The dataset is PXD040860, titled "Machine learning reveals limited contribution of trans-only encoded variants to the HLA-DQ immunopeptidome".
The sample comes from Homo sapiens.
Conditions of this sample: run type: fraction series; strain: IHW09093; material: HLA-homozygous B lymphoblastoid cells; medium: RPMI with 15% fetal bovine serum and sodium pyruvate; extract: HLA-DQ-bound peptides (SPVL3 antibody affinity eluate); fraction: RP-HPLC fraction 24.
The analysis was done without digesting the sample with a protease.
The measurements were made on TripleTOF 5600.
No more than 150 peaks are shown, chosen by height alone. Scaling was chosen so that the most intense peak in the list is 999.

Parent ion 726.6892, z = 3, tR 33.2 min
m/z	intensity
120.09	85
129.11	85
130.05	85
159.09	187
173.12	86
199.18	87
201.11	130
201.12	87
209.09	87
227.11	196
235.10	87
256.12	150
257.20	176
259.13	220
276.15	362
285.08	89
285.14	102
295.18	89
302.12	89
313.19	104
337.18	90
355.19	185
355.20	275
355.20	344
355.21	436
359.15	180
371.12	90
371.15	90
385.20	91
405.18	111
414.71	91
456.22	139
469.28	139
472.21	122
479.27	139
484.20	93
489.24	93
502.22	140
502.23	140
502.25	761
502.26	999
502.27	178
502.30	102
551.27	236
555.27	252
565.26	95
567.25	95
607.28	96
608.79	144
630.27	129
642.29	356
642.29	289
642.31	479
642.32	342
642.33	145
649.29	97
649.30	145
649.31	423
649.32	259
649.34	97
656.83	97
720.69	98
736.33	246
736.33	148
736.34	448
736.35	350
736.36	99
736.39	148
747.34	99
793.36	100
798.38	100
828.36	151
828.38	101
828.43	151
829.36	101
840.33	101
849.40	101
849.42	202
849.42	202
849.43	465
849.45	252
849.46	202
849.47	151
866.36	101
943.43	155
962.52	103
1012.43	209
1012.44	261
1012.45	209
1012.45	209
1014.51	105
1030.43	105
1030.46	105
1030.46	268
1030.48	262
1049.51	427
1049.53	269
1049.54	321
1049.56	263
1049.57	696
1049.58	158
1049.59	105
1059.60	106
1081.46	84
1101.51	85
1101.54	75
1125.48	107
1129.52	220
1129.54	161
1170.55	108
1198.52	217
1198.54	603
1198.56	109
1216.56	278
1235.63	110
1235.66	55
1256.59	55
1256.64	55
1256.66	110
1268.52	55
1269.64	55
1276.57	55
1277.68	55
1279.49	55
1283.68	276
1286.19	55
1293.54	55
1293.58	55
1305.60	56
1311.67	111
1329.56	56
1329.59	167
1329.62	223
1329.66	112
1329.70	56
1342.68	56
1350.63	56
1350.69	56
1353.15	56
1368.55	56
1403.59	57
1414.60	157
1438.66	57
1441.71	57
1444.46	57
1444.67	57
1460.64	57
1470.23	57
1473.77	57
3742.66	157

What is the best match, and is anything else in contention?
SPKDDVWDSVSIISFPEKE (prob. 99%)

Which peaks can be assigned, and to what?
* 276.15 = y2
* 502.25 = y4
* 649.32 = y5
* 736.35 = y6
* 849.43 = y7
* 962.52 = y8
* 1049.56 = y9
* 1235.63 = y11
* 1350.69 = y12
* 313.19 = b3
* 642.31 = b6
* 828.38 = b7
* 943.43 = b8
* 472.21 = b8++
* 1030.46 = b9
* 1129.52 = b10
* 565.26 = b10++
* 1216.56 = b11
* 1329.62 = b12
* 259.13 = y2-NH3
* 295.18 = b3-H2O
* 1012.44 = b9-H2O
* 1198.54 = b11-H2O
* 720.69 = parent-H2O+++
* 355.20 = internal PEK
* 502.27 = internal FPEK
* 555.27 = internal PKDDV
* 159.09 = immonium W

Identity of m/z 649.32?
m/z 649.32: y5, the last 5 residues (FPEKE), charge 1+.

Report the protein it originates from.
Interferon gamma receptor 2 (IFNGR2, P38484), residues 311 to 329.

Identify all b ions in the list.
b3, b6, b7, b8, b9, b10, b11 and b12.